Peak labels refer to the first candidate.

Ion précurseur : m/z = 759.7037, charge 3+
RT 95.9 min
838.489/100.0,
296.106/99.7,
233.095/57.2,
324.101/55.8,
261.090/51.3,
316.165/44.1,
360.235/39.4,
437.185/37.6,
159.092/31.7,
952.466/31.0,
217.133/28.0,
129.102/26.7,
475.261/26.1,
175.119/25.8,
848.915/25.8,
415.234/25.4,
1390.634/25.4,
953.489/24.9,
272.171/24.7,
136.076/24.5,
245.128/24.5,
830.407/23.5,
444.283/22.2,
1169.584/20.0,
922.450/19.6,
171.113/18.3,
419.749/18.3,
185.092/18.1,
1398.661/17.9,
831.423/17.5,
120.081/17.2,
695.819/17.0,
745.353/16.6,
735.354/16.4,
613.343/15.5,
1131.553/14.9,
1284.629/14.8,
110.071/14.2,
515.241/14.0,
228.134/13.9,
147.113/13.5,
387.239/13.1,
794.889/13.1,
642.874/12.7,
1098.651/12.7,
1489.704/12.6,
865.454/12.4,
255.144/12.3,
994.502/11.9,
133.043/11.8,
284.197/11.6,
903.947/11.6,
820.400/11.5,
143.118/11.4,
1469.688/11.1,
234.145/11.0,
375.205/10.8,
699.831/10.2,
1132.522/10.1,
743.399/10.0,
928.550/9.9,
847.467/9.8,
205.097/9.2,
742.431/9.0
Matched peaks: 175.12 [y1]; 360.24 [y3]; 475.26 [y4]; 865.45 [y7]; 994.50 [y8]; 1131.55 [y9]; 1390.63 [y12]; 695.82 [y12++]; 1489.70 [y13]; 745.35 [y13++]; 794.89 [y14++]; 830.41 [y15++]; 903.95 [y16++]; 952.47 [y17++]; 261.09 [b2]; 233.10 [a2]; 316.17 [int(PFA)]; 415.23 [int(PFAV)]; 110.07 [immonium H]; 120.08 [immonium F]; 136.08 [immonium Y]
Ranked matches: {"EMIPFAVVGSDHEYQVN(+0.98)GKR": "99%"}
Protein match: Septin-9 (Septin9, Q80UG5)
Protein positions: 491-510

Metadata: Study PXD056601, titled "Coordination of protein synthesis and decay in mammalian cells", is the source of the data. This one is from Mus musculus. Enzyme used for proteolysis: trypsin. Which instrument and fragmentation? Orbitrap Exploris 480 and HCD.